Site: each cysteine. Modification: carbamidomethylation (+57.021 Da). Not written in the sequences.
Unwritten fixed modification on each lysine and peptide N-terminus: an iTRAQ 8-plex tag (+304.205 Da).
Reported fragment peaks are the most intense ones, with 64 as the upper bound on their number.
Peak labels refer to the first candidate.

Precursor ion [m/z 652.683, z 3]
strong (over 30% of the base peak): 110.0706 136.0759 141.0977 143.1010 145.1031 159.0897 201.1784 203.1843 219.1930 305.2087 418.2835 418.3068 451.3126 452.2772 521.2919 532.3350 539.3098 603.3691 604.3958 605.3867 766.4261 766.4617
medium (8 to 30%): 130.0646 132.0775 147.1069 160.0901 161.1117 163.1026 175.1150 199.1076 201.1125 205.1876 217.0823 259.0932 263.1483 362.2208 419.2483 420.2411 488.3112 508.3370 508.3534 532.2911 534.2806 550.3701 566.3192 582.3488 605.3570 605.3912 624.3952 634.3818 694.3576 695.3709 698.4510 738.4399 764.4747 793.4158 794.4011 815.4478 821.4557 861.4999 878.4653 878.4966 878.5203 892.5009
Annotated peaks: imm(W) 159.0897, tag ion 305.2087, y1 451.3126, b1 452.2772, y2 508.3370, b2-H2O 521.2919, b2 539.3098, y3 605.3912, a3 624.3952, b3-H2O 634.3818, y5 821.4557, b5 878.4966, y6 892.5009
First choice: FSIPEWAN(deam)TPGK - 95%
Calculated monoisotopic mass: 1955.0614 Da | Explained intensity: 24% | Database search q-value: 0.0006 | Source protein: Uncharacterized protein (Ahy_A05g023778, A0A445D4D6) | Location: 91-102

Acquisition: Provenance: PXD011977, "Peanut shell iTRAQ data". Organism(s): Arachis hypogaea. Sample details: run type: fraction series; material: shell; extract: high-pH reversed-phase peptide fraction; itraq channels: mixed treatment conditions. The peptides come from proteins digested with trypsin. Acquisition was done on TripleTOF 5600.